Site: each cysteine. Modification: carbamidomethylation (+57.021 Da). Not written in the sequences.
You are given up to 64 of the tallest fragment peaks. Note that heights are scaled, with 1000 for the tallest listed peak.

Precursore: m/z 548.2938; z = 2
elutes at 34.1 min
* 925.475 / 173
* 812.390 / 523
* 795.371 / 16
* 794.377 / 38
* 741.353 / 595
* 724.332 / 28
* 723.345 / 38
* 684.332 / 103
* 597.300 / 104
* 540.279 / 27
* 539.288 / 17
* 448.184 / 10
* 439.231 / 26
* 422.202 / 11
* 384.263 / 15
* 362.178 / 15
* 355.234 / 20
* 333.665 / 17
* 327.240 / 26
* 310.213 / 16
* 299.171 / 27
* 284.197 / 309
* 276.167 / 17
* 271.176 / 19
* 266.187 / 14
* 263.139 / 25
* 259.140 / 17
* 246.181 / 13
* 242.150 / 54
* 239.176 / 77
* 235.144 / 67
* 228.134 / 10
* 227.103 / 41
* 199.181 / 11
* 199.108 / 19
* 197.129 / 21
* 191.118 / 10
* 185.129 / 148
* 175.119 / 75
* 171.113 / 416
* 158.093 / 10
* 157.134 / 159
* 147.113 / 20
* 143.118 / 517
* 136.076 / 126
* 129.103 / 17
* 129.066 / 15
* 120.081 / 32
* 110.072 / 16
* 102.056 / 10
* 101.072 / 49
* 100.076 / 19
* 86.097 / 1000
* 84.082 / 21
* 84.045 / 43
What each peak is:
| m/z | ion |
|---|---|
| 175.12 | y1 |
| 276.17 | y2 |
| 439.23 | y3 |
| 540.28 | y4 |
| 597.30 | y5 |
| 684.33 | y6 |
| 741.35 | y7 |
| 812.39 | y8 |
| 925.48 | y9 |
| 171.11 | b2 |
| 284.20 | b3 |
| 355.23 | b4 |
| 158.09 | y1-NH3 |
| 259.14 | y2-NH3 |
| 422.20 | y3-NH3 |
| 333.67 | y6-H2O^2+ |
| 723.35 | y7-H2O |
| 724.33 | y7-NH3 |
| 362.18 | y7-H2O^2+ |
| 794.38 | y8-H2O |
| 795.37 | y8-NH3 |
| 266.19 | b3-H2O |
| 143.12 | a2 |
| 327.24 | a4 |
| 539.29 | p-H2O^2+ |
| 101.07 | int. AG-CO |
| 129.07 | int. AG |
| 157.13 | int. LA-CO |
| 185.13 | int. LA |
| 242.15 | int. LAG |
| 86.10 | imm. L/I |
| 136.08 | imm. Y |
Match: GILAGSGTYTR (confidence 99%)
Elemental formula: C47H78N14O16
Calculated mass: 1094.5720 Da
Precursor error: +0.9 ppm
Explained intensity: 89%
Protein's organism: Paracoccus denitrificans
Order not fixed by the main ion series: G1-I2

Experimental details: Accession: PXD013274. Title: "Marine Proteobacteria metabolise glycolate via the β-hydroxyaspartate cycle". Source species: Paracoccus denitrificans PD1222. Mid-exponential cells in minimal medium with succinate or glycolate; SDS lysis with heat and sonication, TCEP reduction, iodoacetamide alkylation, SP3 cleanup, trypsin digestion, C18 desalting; LC-MS/MS on Q Exactive. Experimental condition: strain: PD1222; material: cells; time: mid-exponential phase; extract: SDS lysate, tryptic peptides (SP3). Digestion enzyme: trypsin. Which instrument? Q Exactive.